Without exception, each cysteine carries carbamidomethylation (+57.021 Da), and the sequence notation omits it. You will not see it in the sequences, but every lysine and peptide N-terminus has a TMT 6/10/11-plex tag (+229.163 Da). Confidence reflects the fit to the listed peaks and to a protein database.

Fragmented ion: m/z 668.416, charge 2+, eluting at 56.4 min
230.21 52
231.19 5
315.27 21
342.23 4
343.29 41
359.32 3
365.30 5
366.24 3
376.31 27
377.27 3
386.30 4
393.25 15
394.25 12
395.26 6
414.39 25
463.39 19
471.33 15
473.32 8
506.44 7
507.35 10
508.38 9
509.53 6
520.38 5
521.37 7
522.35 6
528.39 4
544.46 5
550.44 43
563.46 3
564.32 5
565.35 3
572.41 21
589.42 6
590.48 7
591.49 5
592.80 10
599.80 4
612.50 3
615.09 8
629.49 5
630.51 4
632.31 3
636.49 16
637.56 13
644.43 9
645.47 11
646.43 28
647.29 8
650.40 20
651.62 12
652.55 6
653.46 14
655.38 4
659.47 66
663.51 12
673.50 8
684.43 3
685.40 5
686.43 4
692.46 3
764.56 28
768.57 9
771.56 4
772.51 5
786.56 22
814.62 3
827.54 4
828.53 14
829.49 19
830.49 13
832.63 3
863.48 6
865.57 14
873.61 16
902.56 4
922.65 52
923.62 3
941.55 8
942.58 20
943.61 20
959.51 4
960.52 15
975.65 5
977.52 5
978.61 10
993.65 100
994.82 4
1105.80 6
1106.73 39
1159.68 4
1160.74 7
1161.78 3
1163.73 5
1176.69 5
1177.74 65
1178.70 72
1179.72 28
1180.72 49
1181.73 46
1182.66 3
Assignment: IAGTTLSSK [0.99]
Explained intensity: 45%
Bonds covered: 8 of 8
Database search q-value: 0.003
Species: Homo sapiens
Peptide ends: one end was not made by the enzyme
Peak identities: 376.31 (y1), 463.39 (y2), 550.44 (y3), 663.51 (y4), 764.56 (y5), 865.57 (y6), 922.65 (y7), 993.65 (y8), 343.29 (b1), 414.39 (b2), 471.33 (b3), 572.41 (b4), 673.50 (b5), 786.56 (b6), 873.61 (b7), 960.52 (b8), 359.32 (y1-NH3), 646.43 (y4-NH3), 975.65 (y8-H2O), 655.38 (b5-H2O), 768.57 (b6-H2O), 942.58 (b8-H2O), 315.27 (a1), 386.30 (a2), 544.46 (a4), 645.47 (y4-H2O or a5), 659.47 (prec-H2O++), 377.27 (y1 isotope), 647.29 (y4-NH3 isotope), 923.62 (y7 isotope), 994.82 (y8 isotope)

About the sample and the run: The sample was prepared from Homo sapiens. Sample details: run type: fraction series; strain: Jurkat; material: cells; health: T-cell acute lymphoblastic leukemia cell line; time: 4 hours; tmt channels: vehicle (DMSO) x3, ALV1 1 µM, ALV2 1 µM; fraction: 22. Protease: trypsin. Acquisition details: instrument Orbitrap Fusion Lumos, fragmentation CID. Fragment tolerance: 0.5 m/z.